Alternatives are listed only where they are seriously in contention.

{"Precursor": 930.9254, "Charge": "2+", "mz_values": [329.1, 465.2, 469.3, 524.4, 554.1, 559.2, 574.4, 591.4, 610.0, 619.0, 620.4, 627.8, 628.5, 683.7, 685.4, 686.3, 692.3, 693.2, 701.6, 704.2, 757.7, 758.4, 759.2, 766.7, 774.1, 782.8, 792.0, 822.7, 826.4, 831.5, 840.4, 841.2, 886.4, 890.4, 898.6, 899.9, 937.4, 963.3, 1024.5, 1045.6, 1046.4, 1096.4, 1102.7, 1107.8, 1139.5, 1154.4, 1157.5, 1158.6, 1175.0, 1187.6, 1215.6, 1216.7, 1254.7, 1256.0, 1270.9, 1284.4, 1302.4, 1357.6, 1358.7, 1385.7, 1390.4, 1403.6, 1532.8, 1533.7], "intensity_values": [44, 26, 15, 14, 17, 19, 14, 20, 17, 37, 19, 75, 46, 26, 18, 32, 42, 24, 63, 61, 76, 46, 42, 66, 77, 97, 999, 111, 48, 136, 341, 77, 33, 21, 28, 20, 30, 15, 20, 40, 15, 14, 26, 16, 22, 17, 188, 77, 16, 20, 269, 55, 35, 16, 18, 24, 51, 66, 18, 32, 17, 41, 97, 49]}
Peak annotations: y2 +FY = 329.1, y4 +TE = 559.2, y10 = 1157.5, y12 +SL = 1357.6, y14 2+ +PQ = 792.0, b6 = 704.2, b9 +GHF = 1045.6, b11 +GL = 1215.6, b12 +S = 1302.4, b13 +T = 1403.6, b14 +E = 1532.8, y10-H2O = 1139.5, y14-H2O 2+ = 782.8, b6-H2O = 686.3, b12-H2O = 1284.4, b13-H2O = 1385.7, b15-H2O 2+ = 831.5, a11 = 1187.6, b15 2+ or y15-H2O 2+ = 840.4, b9 isotope = 1046.4, y10 isotope = 1158.6, b11 isotope = 1216.7, y12 isotope = 1358.7, b14 isotope = 1533.7
Peptide call: YDPQSLGHFGLSTEFY
Chance of being right: 0.99
Modifications: none
Elemental formula: C87H117N19O27
Theoretical neutral mass: 1859.8366 Da
Matched intensity: 67%
Backbone bonds with an ion: 8 of 15
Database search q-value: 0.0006
Source protein: Ribonuclease R (rnr, O32231)
Protein positions: 538-553
Taxon: Bacillus subtilis
Measured neutral mass: 1859.836 Da
Termini: one end was not made by the enzyme

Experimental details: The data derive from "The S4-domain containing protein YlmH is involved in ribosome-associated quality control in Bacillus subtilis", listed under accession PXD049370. Sample from Bacillus subtilis subsp. subtilis str. 168. Recorded for this sample: strain: 168; material: cells; medium: LB; extract: anti-FLAG affinity pull-down, in-gel tryptic digest. Digested with trypsin. Acquisition was done on Q Exactive Plus. Fragment masses are of low resolution, good to about 0.5 m/z.